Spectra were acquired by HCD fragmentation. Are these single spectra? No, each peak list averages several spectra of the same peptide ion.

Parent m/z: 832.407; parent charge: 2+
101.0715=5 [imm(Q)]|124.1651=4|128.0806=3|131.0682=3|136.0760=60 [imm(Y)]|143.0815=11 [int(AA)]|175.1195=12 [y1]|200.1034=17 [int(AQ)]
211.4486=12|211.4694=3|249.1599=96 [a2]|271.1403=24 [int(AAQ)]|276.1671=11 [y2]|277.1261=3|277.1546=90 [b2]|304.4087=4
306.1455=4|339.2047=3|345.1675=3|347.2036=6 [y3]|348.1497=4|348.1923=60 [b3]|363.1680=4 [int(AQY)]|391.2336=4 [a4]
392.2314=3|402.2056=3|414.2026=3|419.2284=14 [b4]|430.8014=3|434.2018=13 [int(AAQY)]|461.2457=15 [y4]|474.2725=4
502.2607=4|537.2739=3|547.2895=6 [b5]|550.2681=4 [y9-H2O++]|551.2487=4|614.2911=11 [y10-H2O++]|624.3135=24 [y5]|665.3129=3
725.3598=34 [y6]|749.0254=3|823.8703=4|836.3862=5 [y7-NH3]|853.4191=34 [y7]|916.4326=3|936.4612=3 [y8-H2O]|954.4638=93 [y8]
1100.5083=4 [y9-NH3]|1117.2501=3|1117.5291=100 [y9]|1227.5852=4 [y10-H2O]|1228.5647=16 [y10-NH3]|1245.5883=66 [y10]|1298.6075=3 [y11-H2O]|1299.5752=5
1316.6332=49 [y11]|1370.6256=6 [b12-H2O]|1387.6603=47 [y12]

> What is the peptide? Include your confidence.
YLAAQYTQTYNATR (confidence 99%)

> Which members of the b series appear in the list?
b2, b3, b4 and b5.